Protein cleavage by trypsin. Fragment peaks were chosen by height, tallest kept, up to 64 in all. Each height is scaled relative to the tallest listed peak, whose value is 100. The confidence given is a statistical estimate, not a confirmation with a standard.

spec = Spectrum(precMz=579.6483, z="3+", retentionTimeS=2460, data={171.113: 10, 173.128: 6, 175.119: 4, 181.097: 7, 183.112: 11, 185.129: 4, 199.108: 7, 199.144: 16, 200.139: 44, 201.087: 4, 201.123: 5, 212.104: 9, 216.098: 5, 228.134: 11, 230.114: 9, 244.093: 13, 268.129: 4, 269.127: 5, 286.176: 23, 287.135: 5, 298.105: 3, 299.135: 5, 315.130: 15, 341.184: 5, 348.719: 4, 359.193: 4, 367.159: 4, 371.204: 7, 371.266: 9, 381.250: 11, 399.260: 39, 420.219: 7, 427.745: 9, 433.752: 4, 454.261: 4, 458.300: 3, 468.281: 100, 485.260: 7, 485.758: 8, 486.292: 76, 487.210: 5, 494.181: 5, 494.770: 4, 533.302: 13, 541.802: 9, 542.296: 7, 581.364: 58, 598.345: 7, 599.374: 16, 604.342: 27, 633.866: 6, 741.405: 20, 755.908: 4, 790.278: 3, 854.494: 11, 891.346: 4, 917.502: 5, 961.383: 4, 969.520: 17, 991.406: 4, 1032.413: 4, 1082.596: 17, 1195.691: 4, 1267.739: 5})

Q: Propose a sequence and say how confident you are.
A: NLNEALLDLHALASSR (prob. 0.99)

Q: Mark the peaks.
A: 200.14 is a2+, 604.34 is y6+, 741.41 is y7+, 969.52 is y9+, 1082.60 is y10+, 315.13 is internal NEA, 533.30 is y5+, 228.13 is b2+, 854.49 is y8+, 541.80 is y10++, 427.75 is y8++, 485.76 is y9++ isotope, 598.35 is y11++, 420.22 is y4+, 371.20 is y7++, 485.26 is y9++, 633.87 is y12++, 1195.69 is y11+, 175.12 is y1+, 359.19 is internal LASS

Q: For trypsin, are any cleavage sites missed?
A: Zero.

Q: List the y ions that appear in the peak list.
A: y1, y4, y5, y6, y7, y8, y9, y10, y11 and y12.

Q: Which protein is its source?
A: Ferritin (LOC101691864, A0A8U0UZ34, Mustela putorius), residues 187 to 202 (other genes whose proteins hold it: 1).

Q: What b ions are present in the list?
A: b2.